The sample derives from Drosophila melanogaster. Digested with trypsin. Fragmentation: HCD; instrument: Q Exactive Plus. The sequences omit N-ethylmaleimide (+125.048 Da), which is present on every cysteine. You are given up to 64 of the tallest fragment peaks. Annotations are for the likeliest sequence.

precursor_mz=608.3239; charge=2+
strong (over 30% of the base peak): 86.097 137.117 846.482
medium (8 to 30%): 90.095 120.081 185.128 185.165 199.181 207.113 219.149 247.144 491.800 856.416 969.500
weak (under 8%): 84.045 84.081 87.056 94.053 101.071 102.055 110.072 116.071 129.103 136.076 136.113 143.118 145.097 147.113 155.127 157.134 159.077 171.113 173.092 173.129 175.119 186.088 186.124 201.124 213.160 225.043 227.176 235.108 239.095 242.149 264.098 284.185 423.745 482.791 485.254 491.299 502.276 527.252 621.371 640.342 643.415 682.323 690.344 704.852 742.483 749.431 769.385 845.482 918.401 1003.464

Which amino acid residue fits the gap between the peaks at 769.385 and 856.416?
They sit 87.031 apart, and that matches serine (S) (residue mass 87.032).

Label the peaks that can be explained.
ion	m/z
immonium L/I	86.10
a2	219.15
immonium F	120.08
b2	247.14
y9	969.50
y8	856.42
y1-H2O	129.10
immonium K-NH3	84.08
y9++	485.25
y1	147.11
immonium E-H2O	84.05
immonium H	110.07
y6	640.34
immonium E	102.06
y7	769.39

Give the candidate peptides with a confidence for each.
- FVLSELGHADK, firm, 99%

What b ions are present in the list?
b2.

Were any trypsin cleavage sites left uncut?
None.

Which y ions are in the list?
y1, y6, y7, y8 and y9.

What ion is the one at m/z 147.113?
m/z 147.113, ion y1, the last residue (K), charge 1+.